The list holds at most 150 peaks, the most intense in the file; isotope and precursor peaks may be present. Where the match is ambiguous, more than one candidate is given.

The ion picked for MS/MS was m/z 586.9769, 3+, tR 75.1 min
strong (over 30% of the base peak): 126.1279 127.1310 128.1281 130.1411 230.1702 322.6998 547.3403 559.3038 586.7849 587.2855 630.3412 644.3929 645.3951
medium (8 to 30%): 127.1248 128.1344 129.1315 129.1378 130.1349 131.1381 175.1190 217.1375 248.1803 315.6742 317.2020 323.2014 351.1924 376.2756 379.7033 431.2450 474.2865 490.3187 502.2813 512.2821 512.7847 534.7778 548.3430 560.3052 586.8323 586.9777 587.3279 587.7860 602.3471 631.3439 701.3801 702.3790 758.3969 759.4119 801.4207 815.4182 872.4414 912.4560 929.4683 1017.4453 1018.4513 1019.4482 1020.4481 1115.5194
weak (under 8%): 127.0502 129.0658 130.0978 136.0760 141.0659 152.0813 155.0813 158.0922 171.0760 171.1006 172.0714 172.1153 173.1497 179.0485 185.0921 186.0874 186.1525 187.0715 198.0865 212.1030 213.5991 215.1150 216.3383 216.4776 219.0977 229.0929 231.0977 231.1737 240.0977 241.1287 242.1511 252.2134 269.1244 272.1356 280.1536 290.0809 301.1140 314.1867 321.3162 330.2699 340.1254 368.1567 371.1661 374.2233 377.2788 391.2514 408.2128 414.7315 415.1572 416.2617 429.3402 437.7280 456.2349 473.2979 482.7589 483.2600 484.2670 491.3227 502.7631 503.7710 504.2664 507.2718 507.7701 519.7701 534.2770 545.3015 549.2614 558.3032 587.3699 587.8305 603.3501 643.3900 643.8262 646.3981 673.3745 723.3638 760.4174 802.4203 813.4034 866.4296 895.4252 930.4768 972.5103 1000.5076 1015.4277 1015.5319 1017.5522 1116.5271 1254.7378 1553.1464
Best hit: [TMT6plex]-SGGAGAAGGGGADPGNK[TMT6plex]
Assignment confidence: 99%
Close rivals: none in contention
Monoisotopic mass: 1757.9062 Da
Mass error: +1.5 ppm
Explained intensity: 66%
Bonds covered: 16 of 16
From protein: Transcriptional repressor protein YY1 (YY1, P25490)
Protein positions: 187-203
Species: Homo sapiens
Measured neutral mass: 1757.909 Da
Cleavage: one end was not made by the enzyme
Stretches of unproven order: none
Identified fragments: {"126.13": "tag reporter", "127.12": "tag reporter", "127.13": "tag reporter", "128.13": "tag reporter", "128.13": "tag reporter", "129.07": "int. GA", "129.13": "tag reporter", "129.14": "tag reporter", "130.13": "tag reporter", "130.14": "tag reporter", "131.14": "tag reporter", "155.08": "int. PG", "172.07": "int. GN", "186.09": "int. GGA", "187.07": "int. AD", "229.09": "int. GGGG", "230.17": "intact tag", "231.17": "intact tag M+1", "269.12": "int. PGN", "301.11": "int. GGAD", "314.19": "y4-NH3(2+)", "317.20": "b1", "322.70": "y4(2+)", "323.20": "y4(2+) M+1", "374.22": "b2", "376.28": "y1", "377.28": "y1 M+1", "431.25": "b3", "474.29": "a4", "490.32": "y2", "491.32": "y2 M+1", "502.28": "b4", "547.34": "y3", "548.34": "y3 M+1", "559.30": "b5", "560.31": "b5 M+1", "586.98": "precursor(3+)", "602.35": "a6", "603.35": "a6 M+1", "630.34": "b6", "631.34": "b6 M+1", "644.39": "y4", "645.40": "y4 M+1", "646.40": "y4 M+2", "701.38": "b7", "702.38": "b7 M+1", "758.40": "b8", "815.42": "b9", "872.44": "b10", "929.47": "b11", "930.48": "b11 M+1", "972.51": "a12", "1000.51": "b12", "1115.52": "b13", "1116.53": "b13 M+1"}

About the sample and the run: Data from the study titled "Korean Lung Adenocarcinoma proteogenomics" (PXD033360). The specimen is from Homo sapiens. Conditions of this sample: material: lung tissue; clinical group: never-smoker lung adenocarcinoma without EGFR or ALK alteration; extract: tryptic peptides, high-pH reversed-phase fraction, global proteome; fraction: 3. Peptides were generated by digestion with trypsin. Instrument = Q Exactive; fragmentation = HCD.